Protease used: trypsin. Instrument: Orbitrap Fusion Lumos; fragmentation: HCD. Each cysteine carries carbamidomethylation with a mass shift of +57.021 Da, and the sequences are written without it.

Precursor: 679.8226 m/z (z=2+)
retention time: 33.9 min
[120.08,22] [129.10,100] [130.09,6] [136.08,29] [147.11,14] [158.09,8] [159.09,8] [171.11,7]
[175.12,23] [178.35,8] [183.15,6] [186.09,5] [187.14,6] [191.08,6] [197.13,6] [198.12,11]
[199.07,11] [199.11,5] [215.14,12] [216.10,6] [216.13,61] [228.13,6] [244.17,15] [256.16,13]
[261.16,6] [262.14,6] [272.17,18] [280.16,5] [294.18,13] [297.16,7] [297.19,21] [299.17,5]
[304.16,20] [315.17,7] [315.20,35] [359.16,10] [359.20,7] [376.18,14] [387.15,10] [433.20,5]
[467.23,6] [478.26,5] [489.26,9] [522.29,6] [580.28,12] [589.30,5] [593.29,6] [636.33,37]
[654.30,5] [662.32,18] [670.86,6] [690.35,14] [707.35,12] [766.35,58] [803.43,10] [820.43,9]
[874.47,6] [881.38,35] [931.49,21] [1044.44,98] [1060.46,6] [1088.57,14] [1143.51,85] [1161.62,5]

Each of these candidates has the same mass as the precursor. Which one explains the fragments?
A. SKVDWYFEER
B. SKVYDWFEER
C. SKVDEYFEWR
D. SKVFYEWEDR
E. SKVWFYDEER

Candidate B, SKVYDWFEER. The b and y ions that match come to 8 for A, 12 for B, 5 for C, 5 for D and 7 for E.

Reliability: 0.99
Ions assigned: immonium F at 120.08, immonium Y at 136.08, y1-NH3 at 158.09, immonium W at 159.09, y1 at 175.12, b2-H2O at 198.12, b2-NH3 at 199.11, b2 at 216.13, b3-H2O at 297.19, y2 at 304.16, b3 at 315.20, y3 at 433.20, b4 at 478.26, y4 at 580.28, b5 at 593.29, y5 at 766.35, y6 at 881.38, y7 at 1044.44, y8 at 1143.51
Apparently also in the isolation window: QSVLGAITSAQQR, charge 2, m/z 679.87; its peaks: b2 at 216.10, b3 at 315.17, y5 at 589.30, y6 at 690.35, y7 at 803.43, y8 at 874.47, y9 at 931.49